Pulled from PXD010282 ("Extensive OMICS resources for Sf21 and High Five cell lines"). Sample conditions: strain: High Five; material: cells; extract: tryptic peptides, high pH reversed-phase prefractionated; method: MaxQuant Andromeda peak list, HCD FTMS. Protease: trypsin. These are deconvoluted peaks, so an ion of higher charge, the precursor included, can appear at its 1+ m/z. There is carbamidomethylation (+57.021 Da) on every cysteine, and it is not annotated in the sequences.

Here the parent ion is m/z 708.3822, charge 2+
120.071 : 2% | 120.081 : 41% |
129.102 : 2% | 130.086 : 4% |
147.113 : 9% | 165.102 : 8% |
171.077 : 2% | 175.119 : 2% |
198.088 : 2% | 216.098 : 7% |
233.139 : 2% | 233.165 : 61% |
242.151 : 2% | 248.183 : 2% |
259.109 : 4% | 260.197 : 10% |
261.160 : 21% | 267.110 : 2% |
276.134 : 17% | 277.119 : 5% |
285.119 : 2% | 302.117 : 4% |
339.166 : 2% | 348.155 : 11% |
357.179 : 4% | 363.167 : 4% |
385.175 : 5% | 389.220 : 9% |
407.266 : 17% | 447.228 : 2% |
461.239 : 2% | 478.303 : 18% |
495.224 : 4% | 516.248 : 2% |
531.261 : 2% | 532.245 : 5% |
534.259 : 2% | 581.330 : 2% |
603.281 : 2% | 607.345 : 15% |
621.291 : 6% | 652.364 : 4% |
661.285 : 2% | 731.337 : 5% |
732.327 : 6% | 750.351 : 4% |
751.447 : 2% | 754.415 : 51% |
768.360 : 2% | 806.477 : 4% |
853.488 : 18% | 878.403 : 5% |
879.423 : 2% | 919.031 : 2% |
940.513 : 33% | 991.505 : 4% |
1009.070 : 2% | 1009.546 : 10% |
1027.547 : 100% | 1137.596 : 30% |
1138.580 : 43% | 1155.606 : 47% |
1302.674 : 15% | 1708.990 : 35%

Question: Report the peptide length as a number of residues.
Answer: 12 residues in total.

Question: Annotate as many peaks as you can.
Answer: imm. F (120.081) | y(1)-H2O (129.102) | y(1)-NH3 (130.086) | y(1) (147.113) | int(QS-H2O) (198.088) | int(QS) (216.098) | a(2) (233.165) | int(FE-H2O) (259.109) | y(2) (260.197) | b(2) (261.160) | int(FQ) (276.134) | int(FE) (277.119) | int(FEA) (348.155) | int(FQS) (363.167) | b(3) (389.220) | y(3) (407.266) | int(VFEA) (447.228) | int(EAFL) (461.239) | y(4) (478.303) | int(FEAF) (495.224) | y(5) (607.345) | y(6) (754.415) | y(7) (853.488) | y(8) (940.513) | y(9)-H2O (1009.546) | y(9) (1027.547) | y(10)-H2O (1137.596) | y(10)-NH3 (1138.580) | y(10) (1155.606) | y(11) (1302.674)

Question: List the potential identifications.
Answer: IFQSSVFEAFLK - near certain